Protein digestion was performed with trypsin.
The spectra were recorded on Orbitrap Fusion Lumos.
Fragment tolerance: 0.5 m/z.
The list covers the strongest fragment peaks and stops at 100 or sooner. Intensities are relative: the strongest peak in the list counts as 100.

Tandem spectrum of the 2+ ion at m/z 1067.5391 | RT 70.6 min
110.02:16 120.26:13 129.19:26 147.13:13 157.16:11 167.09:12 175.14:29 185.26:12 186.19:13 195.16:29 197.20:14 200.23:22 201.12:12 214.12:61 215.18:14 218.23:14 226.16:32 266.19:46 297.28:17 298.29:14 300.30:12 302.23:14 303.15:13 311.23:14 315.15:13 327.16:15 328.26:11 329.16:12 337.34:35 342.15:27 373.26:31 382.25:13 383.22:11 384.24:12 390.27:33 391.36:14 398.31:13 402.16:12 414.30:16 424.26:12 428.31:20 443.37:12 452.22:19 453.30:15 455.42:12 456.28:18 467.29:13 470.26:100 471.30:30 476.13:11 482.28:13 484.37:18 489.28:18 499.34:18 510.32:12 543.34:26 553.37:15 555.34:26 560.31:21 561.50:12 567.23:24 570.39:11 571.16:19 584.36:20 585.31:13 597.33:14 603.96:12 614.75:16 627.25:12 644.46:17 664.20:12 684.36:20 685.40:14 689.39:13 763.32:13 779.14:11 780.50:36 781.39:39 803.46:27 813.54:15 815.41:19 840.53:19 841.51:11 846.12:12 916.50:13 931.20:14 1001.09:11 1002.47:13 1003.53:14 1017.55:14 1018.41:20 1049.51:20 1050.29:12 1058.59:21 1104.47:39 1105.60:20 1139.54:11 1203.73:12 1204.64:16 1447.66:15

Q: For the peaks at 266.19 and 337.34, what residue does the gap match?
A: The step is 71.15; alanine (A) has residue mass 71.04 and matches it.

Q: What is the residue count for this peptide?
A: Residue count: 21.

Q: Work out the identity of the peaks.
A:
m/z 147.13: y1 +K
m/z 373.26: y3 +PE
m/z 470.26: y4 +P
m/z 585.31: y5 +D
m/z 781.39: y7 +PV
m/z 195.16: b2 +GH
m/z 266.19: b3 +A
m/z 337.34: b4 +A
m/z 484.37: b5 +F
m/z 555.34: b6 +A
m/z 840.53: b9 +EGV
m/z 1139.54: b12 +GEI
m/z 129.19: y1-H2O
m/z 167.09: a2
m/z 456.28: a5
m/z 684.36: b7 or y6
m/z 1058.59: prec-H2O(2+)
m/z 110.02: immonium H
m/z 120.26: immonium F
m/z 471.30: y4 13C
m/z 841.51: b9 13C

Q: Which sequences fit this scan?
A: GHAAFAEGVGEILTPVDPPEK, probability 98%

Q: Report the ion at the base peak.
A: mz=470.26; ion=y4; description=the last 4 residues (PPEK), charge 1+

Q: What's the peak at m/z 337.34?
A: m/z 337.34 is identified as b4, representing the first 4 residues (GHAA), charge 1+.

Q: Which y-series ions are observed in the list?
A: y1, y3, y4, y5 and y7.

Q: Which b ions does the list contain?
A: b2, b3, b4, b5, b6, b9 and b12.